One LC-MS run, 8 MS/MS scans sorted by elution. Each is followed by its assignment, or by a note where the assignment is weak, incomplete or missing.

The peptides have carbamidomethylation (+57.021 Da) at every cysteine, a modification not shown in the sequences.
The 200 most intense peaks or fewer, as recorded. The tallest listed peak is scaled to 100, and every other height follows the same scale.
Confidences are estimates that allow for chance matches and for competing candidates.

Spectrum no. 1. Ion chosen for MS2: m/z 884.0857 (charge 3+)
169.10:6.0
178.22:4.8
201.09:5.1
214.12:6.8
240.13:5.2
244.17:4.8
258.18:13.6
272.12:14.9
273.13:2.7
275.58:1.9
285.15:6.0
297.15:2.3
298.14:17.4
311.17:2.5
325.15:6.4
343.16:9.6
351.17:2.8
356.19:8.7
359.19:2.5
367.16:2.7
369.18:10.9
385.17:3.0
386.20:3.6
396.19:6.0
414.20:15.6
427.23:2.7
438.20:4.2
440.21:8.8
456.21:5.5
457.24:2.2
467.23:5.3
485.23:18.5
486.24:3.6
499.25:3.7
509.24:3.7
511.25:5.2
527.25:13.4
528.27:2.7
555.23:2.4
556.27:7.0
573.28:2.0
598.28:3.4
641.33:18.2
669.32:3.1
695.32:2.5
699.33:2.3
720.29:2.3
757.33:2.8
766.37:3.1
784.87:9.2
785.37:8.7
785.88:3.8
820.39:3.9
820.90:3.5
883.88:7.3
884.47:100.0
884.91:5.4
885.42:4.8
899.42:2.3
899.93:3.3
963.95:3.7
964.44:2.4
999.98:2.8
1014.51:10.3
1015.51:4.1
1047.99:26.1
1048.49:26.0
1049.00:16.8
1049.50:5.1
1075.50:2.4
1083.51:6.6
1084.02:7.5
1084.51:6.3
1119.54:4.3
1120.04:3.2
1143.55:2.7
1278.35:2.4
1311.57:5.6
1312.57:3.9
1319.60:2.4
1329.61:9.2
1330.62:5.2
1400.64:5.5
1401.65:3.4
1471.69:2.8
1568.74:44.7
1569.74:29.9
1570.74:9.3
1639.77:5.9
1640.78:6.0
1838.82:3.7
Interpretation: AAEAAAAPAESAAPAAGEEPSKEE(+14.02)GEPK
P(correct): 40%
Also possible: AAEAAAAPAESAAPAAGEEPSKEEGE(+14.02)PK, probability 40%
The site of the modification is ambiguous.
Neutral mass: 2649.235 Da
Peak assignments (top candidate): 1568.74 -> y15+, 1569.74 -> y15+ 13C, 1047.99 -> y21++, 1048.49 -> y21++ 13C, 485.23 -> b6+, 298.14 -> int. PAE, 1049.00 -> y21++ 13C2, 414.20 -> b5+, 272.12 -> b3+, 527.25 -> int. PAESAA, 369.18 -> int. APAE, 1014.51 -> y9+, 343.16 -> b4+, 1570.74 -> y15+ 13C2, 784.87 -> y15++, 1329.61 -> y12+, 785.37 -> y15++ 13C, 1084.02 -> y22++ 13C, 556.27 -> b7+, 214.12 -> int. AAA, 1083.51 -> y22++, 325.15 -> b4-H2O+, 1084.51 -> y22++ 13C2, 396.19 -> b5-H2O+, 285.15 -> int. AAAA, 169.10 -> int. AP, 1640.78 -> y16+ 13C, 1639.77 -> y16+, 1400.64 -> y13+, 456.21 -> int. PAESA, 467.23 -> b6-H2O+, 240.13 -> int. AAP, 1330.62 -> y12+ 13C, 201.09 -> int. AE, 1049.50 -> y21++ 13C3, 244.17 -> y2+, 1015.51 -> y9+ 13C, 820.39 -> y16++, 785.88 -> y15++ 13C2, 499.25 -> y9-NH3++, 963.95 -> y19++, 486.24 -> b6+ 13C, 386.20 -> a5+, 820.90 -> y16++ 13C, 1401.65 -> y13+ 13C, 899.93 -> y18++ 13C, 385.17 -> int. PAES, 1471.69 -> y14+, 1143.55 -> y10+, 273.13 -> b3+ 13C, 311.17 -> int. AAAP, 297.15 -> int. PAAG, 899.42 -> y18++, 457.24 -> a6+, 573.28 -> y5+

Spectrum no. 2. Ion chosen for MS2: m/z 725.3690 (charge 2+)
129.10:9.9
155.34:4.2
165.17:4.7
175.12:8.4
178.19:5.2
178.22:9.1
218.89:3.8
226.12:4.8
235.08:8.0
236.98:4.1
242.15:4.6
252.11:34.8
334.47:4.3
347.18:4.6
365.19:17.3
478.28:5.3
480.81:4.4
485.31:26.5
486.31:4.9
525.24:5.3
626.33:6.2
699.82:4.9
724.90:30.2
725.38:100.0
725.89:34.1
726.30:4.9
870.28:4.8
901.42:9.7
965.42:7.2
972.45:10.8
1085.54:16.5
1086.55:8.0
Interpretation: NHILAGN(+0.98)EDPQLK
P(correct): 85%
Monoisotopic mass: 1448.7260 Da; Cleavages seen: 5 of 12; Taxon: Homo sapiens; Neutral mass: 1448.723 Da
Peak assignments: 252.11 -> b2+, 485.31 -> y4+, 365.19 -> b3+, 1085.54 -> y10+, 972.45 -> y9+, 129.10 -> y1-H2O+, 901.42 -> y8+, 235.08 -> b2-NH3+, 1086.55 -> y10+ 13C, 965.42 -> b9+, 478.28 -> b4+, 486.31 -> y4+ 13C, 226.12 -> int. PQ, 242.15 -> int. QL, 347.18 -> b3-H2O+

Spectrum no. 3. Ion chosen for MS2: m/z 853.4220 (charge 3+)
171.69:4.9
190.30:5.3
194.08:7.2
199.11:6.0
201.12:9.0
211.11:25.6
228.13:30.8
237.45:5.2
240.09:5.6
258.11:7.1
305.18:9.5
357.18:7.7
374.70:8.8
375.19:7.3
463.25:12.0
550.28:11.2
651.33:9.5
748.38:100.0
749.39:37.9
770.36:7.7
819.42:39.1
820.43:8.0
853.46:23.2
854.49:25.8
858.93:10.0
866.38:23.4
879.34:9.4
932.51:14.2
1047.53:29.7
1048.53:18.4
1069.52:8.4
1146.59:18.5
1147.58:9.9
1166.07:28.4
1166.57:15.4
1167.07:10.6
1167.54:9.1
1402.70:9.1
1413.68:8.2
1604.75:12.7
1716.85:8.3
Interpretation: VQETGDIVISNAYVDLAPTSGTSAK, carrying a sodium ion in place of a proton (+21.982 Da) at an undetermined site
P(correct): 90%
Taxon: Homo sapiens; Neutral mass: 2557.244 Da
Peak assignments: 748.38 -> y8+, 819.42 -> y9+, 749.39 -> y8+ 13C, 228.13 -> b2+, 1166.07 -> y23++, 211.11 -> b2-NH3+, 1166.57 -> y23++ 13C, 932.51 -> y10+, 463.25 -> y5+, 550.28 -> y6+, 1167.07 -> y23++ 13C2, 858.93 -> y17++, 305.18 -> y3+, 651.33 -> y7+, 1402.70 -> y14+, 201.12 -> y2-NH3+, 374.70 -> y8++, 1069.52 -> y11+, 1716.85 -> y17+, 357.18 -> b3+, 258.11 -> int. QE, 199.11 -> int. PT

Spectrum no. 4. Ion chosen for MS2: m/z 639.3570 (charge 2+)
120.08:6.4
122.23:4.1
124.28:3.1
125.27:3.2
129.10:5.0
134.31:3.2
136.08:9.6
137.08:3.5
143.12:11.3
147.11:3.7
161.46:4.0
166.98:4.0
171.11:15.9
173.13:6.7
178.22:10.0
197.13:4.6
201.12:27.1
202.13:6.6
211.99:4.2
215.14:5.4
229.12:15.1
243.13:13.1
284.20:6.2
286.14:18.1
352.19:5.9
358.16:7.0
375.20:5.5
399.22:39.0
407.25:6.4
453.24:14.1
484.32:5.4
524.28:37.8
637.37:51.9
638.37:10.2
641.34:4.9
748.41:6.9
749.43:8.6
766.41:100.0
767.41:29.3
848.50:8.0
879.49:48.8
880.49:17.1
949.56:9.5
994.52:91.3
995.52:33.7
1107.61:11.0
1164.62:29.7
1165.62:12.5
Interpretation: LGLDIEIATYR(+14.02)
P(correct): 90%
Monoisotopic mass: 1276.7027 Da; Cleavages seen: 9 of 10; Neutral mass: 1276.699 Da
Peak assignments: 766.41 -> y6+, 994.52 -> y8+, 637.37 -> y5+, 879.49 -> y7+, 399.22 -> b4+, 524.28 -> y4+, 995.52 -> y8+ 13C, 1164.62 -> y10+, 767.41 -> y6+ 13C, 201.12 -> int. LD-CO, 286.14 -> int. GLD, 880.49 -> y7+ 13C, 171.11 -> b2+, 229.12 -> int. LD, 453.24 -> y3+, 243.13 -> int. IE, 1165.62 -> y10+ 13C, 143.12 -> a2+, 1107.61 -> y9+, 638.37 -> y5+ 13C, 136.08 -> Y immonium, 202.13 -> int. LD-CO 13C, 284.20 -> b3+, 352.19 -> y2+, 215.14 -> int. IE-CO

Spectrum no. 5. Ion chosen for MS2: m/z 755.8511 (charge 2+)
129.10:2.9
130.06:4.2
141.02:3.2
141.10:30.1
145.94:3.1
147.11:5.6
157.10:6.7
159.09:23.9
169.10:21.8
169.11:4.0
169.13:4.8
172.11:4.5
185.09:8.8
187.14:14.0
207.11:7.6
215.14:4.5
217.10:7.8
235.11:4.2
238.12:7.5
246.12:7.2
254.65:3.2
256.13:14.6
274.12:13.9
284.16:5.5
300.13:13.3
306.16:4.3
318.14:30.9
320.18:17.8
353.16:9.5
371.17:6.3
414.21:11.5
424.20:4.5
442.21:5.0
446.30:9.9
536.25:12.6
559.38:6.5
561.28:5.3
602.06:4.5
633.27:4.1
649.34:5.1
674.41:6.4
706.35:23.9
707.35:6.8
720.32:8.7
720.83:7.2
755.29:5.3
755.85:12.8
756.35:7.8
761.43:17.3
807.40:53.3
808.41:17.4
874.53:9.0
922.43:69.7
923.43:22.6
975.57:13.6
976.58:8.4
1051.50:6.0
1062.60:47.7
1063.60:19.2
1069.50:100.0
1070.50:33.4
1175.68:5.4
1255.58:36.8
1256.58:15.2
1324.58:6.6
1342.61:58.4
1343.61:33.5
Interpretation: APSWFDTGLSEMR(+14.02)
P(correct): 60%
Also possible: APSWFDTGLSE(+14.02)MR, probability 30%
The site of the modification is ambiguous.
Taxon: Homo sapiens; Neutral mass: 1509.688 Da
Peak assignments (top candidate): 1069.50 -> y9+, 922.43 -> y8+, 1342.61 -> y11+, 807.40 -> y7+, 1255.58 -> y10+, 1343.61 -> y11+ 13C, 1070.50 -> y9+ 13C, 141.10 -> a2+, 706.35 -> y6+, 159.09 -> W immonium, 923.43 -> y8+ 13C, 169.10 -> b2+, 320.18 -> y2+, 808.41 -> y7+ 13C, 1256.58 -> y10+ 13C, 256.13 -> b3+, 274.12 -> int. SW, 755.85 -> p++, 536.25 -> y4+, 414.21 -> a4+, 185.09 -> int. PS, 756.35 -> p++ 13C, 238.12 -> b3-H2O+, 246.12 -> int. SW-CO, 707.35 -> y6+ 13C, 157.10 -> int. PS-CO, 1051.50 -> y9-H2O+, 649.34 -> y5+, 442.21 -> b4+, 424.20 -> b4-H2O+, 172.11 -> y1-NH3+

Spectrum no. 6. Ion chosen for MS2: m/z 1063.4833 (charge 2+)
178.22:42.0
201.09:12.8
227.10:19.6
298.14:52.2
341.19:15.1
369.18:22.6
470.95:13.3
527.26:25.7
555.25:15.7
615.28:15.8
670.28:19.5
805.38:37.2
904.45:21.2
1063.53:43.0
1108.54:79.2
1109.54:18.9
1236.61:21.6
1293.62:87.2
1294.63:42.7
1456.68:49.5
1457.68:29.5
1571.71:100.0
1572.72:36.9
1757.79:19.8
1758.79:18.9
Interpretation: APEAWDYGQGFVNE(+14.02)EMIR
P(correct): 35%
Also possible: APEAWDYGQGFVNEE(+14.02)MIR, probability 35%; APEAWDYGQGFVNEEMIR(+14.02), probability 10%
The site of the modification is ambiguous.
Taxon: Homo sapiens; Neutral mass: 2124.952 Da
Peak assignments (top candidate): 1571.71 -> y13+, 1293.62 -> y11+, 1108.54 -> y9+, 298.14 -> b3+, 1456.68 -> y12+, 1294.63 -> y11+ 13C, 805.38 -> y6+, 1572.72 -> y13+ 13C, 1457.68 -> y12+ 13C, 527.26 -> a5+, 369.18 -> b4+, 1236.61 -> y10+, 904.45 -> y7+, 1757.79 -> y14+, 227.10 -> int. PE, 670.28 -> b6+, 1109.54 -> y9+ 13C, 1758.79 -> y14+ 13C, 555.25 -> b5+, 201.09 -> int. EA

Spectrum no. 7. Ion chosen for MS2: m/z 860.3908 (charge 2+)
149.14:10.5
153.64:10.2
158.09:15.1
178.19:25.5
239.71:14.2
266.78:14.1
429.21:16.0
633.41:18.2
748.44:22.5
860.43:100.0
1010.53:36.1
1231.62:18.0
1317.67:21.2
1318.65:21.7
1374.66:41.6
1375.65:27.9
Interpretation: NACGSGYDFDVFVVR(+14.02)
P(correct): 35%
Neutral mass: 1718.767 Da
Peak assignments: 1374.66 -> y12+, 1010.53 -> y8+, 748.44 -> y6+, 1317.67 -> y11+, 633.41 -> y5+, 158.09 -> a2+

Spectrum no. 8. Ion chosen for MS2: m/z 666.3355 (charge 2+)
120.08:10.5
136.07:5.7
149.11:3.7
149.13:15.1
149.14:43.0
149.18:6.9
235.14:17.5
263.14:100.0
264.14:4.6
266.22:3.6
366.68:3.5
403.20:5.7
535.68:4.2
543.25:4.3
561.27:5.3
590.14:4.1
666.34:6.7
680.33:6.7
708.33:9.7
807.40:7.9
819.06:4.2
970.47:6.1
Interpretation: VYVPTGFSAFPF
P(correct): 60%
Neutral mass: 1330.656 Da
Peak assignments: 263.14 -> b2+, 235.14 -> a2+, 120.08 -> F immonium, 666.34 -> p++, 970.47 -> y9+, 403.20 -> int. PTGF, 136.07 -> Y immonium, 264.14 -> b2+ 13C

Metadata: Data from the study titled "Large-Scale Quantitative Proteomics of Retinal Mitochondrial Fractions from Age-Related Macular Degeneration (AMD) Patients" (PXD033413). organism=Homo sapiens. Conditions of this sample: material: retinal pigment epithelium, organelle-enriched fraction; clinical group: no AMD (Minnesota Grading System stage 1). Enzymatic digestion was performed using trypsin. The experiment used Orbitrap Fusion Lumos as its mass spectrometer.